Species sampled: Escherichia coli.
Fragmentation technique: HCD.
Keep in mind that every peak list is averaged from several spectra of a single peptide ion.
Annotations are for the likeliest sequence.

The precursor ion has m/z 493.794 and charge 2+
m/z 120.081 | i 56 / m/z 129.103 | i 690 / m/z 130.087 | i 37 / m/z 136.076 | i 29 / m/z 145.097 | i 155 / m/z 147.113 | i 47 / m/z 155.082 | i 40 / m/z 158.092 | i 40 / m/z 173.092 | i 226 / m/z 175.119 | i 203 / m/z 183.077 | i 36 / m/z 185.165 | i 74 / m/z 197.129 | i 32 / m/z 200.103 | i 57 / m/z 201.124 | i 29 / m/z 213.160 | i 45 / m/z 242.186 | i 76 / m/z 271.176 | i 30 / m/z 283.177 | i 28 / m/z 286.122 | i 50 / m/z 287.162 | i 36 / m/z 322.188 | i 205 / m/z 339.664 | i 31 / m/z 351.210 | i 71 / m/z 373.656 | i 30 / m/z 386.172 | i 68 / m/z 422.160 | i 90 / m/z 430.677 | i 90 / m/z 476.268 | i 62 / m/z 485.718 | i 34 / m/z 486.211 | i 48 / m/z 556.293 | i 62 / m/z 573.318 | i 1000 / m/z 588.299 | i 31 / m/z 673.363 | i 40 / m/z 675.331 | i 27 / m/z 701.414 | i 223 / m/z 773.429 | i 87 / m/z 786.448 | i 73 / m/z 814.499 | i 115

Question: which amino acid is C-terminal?
Arginine, written R.

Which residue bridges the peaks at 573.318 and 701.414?
A gap of 128.096 fits lysine (K), residue mass 128.095.

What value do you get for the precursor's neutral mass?
985.573 Da = 2 × (m/z − 1.00728).

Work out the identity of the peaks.
y1 175.12; y4 476.27; y5 573.32; y5++ 287.16; y6 701.41; y6++ 351.21; y7 814.50; b2 173.09; y1-NH3 158.09; y2-NH3 271.18; y5-NH3 556.29; b2-H2O 155.08; a2 145.10; internal IK 242.19; internal KPG 283.18; internal PGM 286.12

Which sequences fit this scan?
TAIKPGMIR
Posterior probability: 99%

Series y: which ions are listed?
y1, y4, y5, y6 and y7.